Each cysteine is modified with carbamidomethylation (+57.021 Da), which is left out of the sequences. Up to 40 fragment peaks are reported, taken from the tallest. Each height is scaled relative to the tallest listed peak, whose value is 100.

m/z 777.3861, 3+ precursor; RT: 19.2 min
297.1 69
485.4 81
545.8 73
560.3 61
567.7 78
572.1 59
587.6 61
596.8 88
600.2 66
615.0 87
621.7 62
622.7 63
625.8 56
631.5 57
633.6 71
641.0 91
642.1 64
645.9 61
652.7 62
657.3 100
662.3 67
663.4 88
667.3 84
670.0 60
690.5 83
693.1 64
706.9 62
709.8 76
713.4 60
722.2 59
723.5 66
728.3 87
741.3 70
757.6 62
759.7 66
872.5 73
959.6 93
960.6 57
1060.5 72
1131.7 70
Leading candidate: SEKPAQSASSPEATSGSAGPVEKK
Probability correct: 0.90
Close rivals: none in contention
Chemical formula: C96H160N28O39
Share of listed intensity explained: 22%
Backbone bonds with an ion: 5 of 23
From protein: Histone-lysine N-methyltransferase NSD3 (Nsd3, Q6P2L6)
Neutral mass: 2329.136 Da
Peak identities:
657.3 y6
872.5 y9
959.6 y10
1060.5 y11
1131.7 y12
600.2 y5 or b12++
728.3 y7 or b7
960.6 y10 M+1

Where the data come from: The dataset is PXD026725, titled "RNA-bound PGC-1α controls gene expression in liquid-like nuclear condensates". Sample: Mus musculus. Peptides were generated by digestion with trypsin. Fragment masses are of low resolution, good to about 0.5 m/z.